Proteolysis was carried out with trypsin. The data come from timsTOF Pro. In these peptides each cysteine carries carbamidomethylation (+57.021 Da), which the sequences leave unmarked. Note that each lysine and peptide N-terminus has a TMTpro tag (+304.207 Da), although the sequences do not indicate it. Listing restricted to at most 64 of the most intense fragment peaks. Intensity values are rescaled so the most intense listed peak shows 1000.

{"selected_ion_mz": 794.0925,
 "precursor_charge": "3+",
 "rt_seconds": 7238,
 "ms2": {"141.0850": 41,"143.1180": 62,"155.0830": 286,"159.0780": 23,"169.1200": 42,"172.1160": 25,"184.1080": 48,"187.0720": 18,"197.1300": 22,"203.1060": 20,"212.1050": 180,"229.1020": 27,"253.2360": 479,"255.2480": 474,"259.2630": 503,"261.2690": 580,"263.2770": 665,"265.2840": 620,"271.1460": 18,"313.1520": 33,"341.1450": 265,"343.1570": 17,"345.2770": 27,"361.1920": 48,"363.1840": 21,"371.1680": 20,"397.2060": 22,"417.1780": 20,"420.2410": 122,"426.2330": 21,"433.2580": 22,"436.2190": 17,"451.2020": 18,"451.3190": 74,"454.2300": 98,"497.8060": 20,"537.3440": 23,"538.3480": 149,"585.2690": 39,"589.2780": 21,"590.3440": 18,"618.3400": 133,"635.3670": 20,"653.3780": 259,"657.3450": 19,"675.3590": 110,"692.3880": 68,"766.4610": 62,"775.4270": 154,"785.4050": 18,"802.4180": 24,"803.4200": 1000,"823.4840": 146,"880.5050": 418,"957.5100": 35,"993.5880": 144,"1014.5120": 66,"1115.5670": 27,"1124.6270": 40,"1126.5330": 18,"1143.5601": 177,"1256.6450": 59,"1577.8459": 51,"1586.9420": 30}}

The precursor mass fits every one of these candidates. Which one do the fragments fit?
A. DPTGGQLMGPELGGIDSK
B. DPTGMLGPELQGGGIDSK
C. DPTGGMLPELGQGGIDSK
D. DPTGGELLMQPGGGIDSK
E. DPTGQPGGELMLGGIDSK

E. b and y ions matched to peaks: 10 for A, 9 for B, 9 for C, 9 for D and 16 for E.

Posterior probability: 99%
Fragment annotation: b5 = 803.42 | y6 = 880.51 | internal PGGE = 341.15 | y3 = 653.38 | b9 = 1143.56 | a5 = 775.43 | y2 = 538.35 | y5 = 823.48 | y7 = 993.59 | b3 = 618.34 | b1 = 420.24 | b4 = 675.36 | internal PGGEL = 454.23 | y1 = 451.32 | b8 = 1014.51 | y4 = 766.46 | b10 = 1256.65 | y13 = 1577.85 | y8 = 1124.63 | internal PGGELM = 585.27 | a9 = 1115.57 | y3-H2O = 635.37 | b4-H2O = 657.35 | b5-H2O = 785.41 | b9-NH3 = 1126.53 | a3 = 590.34